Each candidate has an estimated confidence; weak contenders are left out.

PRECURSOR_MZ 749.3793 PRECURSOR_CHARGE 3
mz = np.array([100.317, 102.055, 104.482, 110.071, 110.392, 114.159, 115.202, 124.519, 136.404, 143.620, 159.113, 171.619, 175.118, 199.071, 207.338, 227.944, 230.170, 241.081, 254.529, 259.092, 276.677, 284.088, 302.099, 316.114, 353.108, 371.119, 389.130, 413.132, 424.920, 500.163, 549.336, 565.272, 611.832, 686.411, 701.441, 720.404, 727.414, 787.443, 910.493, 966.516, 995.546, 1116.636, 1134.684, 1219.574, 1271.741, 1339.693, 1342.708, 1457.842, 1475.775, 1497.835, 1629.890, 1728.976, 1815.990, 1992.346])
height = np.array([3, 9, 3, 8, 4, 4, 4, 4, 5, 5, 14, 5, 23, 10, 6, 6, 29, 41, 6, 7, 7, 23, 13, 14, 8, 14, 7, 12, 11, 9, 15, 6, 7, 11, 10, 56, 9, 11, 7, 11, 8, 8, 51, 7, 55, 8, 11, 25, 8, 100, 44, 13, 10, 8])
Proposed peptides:
1. (ac)-SEGDSVGDSVHGK(tmt)PSVVYR | secure, 99%
Modifications: acetylation on the N-terminus and a TMT 6/10/11-plex tag on K13; Calculated mass: 2245.1178 Da; Error: -0.8 ppm; Share of listed intensity explained: 54%; Observed mass: 2245.116 Da
Identified fragments: a1 102.06 | imm(H) 110.07 | y1 175.12 | tag ion 230.17 | b2-H2O 241.08 | b2 259.09 | int. EGD-H2O 284.09 | int. EGD 302.10 | b3 316.11 | int. EGDS 389.13 | b4-H2O 413.13 | b5-H2O 500.16 | y6 720.40 | y8 1134.68 | y9 1271.74 | y11 1457.84 | y13 1629.89 | y15 1815.99

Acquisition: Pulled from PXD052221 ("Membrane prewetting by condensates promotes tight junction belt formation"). The origin of the sample is Canis lupus familiaris. Recorded for this sample: strain: MDCK-II. The proteins underwent trypsin digestion. Which instrument? Orbitrap Fusion Lumos.